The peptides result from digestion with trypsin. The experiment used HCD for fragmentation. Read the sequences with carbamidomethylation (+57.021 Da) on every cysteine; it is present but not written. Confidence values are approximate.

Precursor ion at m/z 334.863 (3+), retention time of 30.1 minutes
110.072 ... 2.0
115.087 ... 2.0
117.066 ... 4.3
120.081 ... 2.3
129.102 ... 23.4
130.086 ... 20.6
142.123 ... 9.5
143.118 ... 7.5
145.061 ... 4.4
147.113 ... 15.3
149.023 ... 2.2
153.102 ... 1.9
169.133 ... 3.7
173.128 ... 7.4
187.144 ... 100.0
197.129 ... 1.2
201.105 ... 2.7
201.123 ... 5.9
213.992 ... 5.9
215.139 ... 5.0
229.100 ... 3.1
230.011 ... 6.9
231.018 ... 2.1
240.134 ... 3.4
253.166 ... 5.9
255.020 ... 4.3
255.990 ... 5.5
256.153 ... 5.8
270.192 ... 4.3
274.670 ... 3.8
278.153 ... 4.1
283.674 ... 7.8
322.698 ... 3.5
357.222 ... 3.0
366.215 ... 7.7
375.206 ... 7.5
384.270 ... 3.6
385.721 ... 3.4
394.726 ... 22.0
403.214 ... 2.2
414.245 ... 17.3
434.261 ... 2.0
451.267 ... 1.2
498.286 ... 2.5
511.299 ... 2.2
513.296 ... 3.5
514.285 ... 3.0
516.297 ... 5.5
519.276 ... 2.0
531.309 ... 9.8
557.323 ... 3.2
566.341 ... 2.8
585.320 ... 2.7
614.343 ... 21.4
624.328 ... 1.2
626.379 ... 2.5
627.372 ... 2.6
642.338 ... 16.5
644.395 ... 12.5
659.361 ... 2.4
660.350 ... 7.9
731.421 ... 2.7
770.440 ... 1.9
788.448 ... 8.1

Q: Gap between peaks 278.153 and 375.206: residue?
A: The spacing of 97.053 matches proline (P), whose residue mass is 97.053.

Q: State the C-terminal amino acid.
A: Lysine (K)

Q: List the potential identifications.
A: TIGSLRPMK 99%

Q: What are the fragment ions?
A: y1 147.11, y2 278.15, y3 375.21, y4 531.31, y5 644.40, y5²⁺ 322.70, y6 731.42, y6²⁺ 366.22, y7 788.45, y7²⁺ 394.73, y8²⁺ 451.27, b2 215.14, y1-H2O 129.10, y1-NH3 130.09, y4-H2O 513.30, y4-NH3 514.29, y7-H2O 770.44, y7-H2O²⁺ 385.72, b2-H2O 197.13, a2 187.14, int GS-CO 117.07, int GS 145.06, int SL-CO 173.13, int PM-CO 201.11, int SL 201.12, int PM 229.10, int LR 270.19, int SLR 357.22, int GSLR 414.25, int LRPM 498.29

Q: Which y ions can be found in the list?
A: y1, y2, y3, y4, y5, y6, y7 and y8.

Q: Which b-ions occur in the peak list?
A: b2.